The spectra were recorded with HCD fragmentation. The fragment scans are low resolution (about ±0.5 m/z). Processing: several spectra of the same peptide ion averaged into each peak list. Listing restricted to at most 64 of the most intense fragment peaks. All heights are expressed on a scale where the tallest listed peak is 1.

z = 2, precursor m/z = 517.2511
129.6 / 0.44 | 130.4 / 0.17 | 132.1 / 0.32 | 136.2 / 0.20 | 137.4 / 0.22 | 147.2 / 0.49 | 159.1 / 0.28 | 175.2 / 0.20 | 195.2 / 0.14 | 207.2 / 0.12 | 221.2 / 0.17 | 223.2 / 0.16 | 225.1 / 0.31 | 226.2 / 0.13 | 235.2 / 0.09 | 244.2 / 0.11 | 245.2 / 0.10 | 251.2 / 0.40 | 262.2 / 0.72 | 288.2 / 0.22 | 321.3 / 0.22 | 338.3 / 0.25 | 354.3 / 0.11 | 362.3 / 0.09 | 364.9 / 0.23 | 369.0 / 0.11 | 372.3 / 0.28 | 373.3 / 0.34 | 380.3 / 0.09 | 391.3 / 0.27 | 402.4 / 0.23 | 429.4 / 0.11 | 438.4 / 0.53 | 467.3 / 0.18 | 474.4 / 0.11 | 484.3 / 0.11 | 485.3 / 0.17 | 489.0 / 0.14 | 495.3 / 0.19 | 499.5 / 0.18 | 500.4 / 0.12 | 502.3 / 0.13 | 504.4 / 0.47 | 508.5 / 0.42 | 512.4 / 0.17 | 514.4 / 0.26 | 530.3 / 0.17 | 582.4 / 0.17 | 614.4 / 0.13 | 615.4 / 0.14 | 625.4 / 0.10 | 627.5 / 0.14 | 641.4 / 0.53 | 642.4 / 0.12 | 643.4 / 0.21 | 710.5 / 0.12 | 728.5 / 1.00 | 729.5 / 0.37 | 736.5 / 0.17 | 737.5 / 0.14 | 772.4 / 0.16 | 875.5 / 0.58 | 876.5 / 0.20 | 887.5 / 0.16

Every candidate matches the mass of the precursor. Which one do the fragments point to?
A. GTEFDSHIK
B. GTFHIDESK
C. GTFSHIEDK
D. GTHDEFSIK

C, GTFSHIEDK. In terms of matched b and y ions, the counts are 9 for A, 8 for B, 16 for C and 6 for D.

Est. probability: 0.99
Peak assignments: 147.2 (y(1)), 159.1 (b(2)), 262.2 (y(2)), 288.2 (b(3)-H2O), 321.3 (y(5)++), 364.9 (y(6)++), 373.3 (y(3)-H2O), 391.3 (y(3)), 438.4 (y(7)++), 489.0 (y(8)++), 504.4 (y(4)), 508.5 (parent-H2O++), 512.4 (b(5)-H2O), 530.3 (b(5)), 625.4 (b(6)-H2O), 641.4 (y(5)), 642.4 (y(5) 13C), 643.4 (b(6)), 710.5 (y(6)-H2O), 728.5 (y(6)), 729.5 (y(6) 13C), 772.4 (b(7)), 875.5 (y(7)), 876.5 (y(7) 13C), 887.5 (b(8))